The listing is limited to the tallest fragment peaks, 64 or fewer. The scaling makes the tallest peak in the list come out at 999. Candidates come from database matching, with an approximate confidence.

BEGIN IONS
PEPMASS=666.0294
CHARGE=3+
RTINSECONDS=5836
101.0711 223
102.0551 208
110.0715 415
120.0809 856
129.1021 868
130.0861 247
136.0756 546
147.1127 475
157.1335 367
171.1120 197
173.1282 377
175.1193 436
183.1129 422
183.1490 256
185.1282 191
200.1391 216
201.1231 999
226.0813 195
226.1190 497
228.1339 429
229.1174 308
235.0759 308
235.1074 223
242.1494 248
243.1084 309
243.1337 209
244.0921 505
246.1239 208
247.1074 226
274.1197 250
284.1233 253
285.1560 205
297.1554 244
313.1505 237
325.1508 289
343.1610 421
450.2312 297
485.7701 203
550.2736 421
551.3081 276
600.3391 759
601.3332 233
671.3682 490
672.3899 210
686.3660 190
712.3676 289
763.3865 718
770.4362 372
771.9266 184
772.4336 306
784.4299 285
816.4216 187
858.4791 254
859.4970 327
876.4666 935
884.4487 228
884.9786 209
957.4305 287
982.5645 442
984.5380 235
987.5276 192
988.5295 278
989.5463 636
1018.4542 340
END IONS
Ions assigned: y1 147.1127; y6 600.3391; y7 671.3682; y8 770.4362; y10 984.5380; y15++ 771.9266; b2 229.1174; y1-H2O 129.1021; y1-NH3 130.0861; y2-H2O 200.1391; a1 102.0551; a2 201.1231; PAD internal 284.1233; PQS internal 313.1505; immonium Q 101.0711; immonium F 120.0809; y15++ isotope 772.4336
Leading candidate: EVPQSPFKVDVVAPADVAK
Confidence: good
Calculated mass: 1995.0677 Da
Explained intensity: 32%
Bond coverage: 7 of 18
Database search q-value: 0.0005
Stretches of unproven order: E1-V2, P3-Q4, S5-V9, D10-V11, P14-A18

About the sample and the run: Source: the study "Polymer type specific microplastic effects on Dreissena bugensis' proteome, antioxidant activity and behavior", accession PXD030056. Origin (species): Dreissena rostriformis bugensis. enzyme=trypsin. MS instrument: Q Exactive HF-X.